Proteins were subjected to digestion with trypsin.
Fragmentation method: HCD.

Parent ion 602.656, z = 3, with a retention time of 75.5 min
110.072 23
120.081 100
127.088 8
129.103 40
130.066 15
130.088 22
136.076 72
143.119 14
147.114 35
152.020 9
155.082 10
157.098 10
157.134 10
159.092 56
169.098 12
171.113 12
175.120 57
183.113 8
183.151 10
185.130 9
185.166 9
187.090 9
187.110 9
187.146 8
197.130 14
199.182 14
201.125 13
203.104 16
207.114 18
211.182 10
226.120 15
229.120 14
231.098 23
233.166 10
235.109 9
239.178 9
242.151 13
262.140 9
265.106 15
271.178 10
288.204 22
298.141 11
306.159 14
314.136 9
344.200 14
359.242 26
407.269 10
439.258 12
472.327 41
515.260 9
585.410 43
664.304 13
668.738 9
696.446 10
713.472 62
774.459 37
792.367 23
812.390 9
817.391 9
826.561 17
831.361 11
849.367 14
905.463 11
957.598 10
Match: TETYGPAEMIQILAIR, probability 0.99
Chemical formula: C80H132N20O25S | Cleavages seen: 9 of 15 | Neutral mass: 1804.946 Da
Fragment matches:
* 136.08 = Y immonium
* 175.12 = y1
* 203.10 = a2
* 226.12 = internal-GPA
* 231.10 = b2
* 271.18 = y2-17
* 288.20 = y2
* 298.14 = internal-PAE
* 314.14 = b3-18
* 359.24 = y3
* 472.33 = y4
* 585.41 = y5
* 696.45 = y6-17
* 713.47 = y6
* 826.56 = y7
* 831.36 = b8-18
* 849.37 = b8
* 957.60 = y8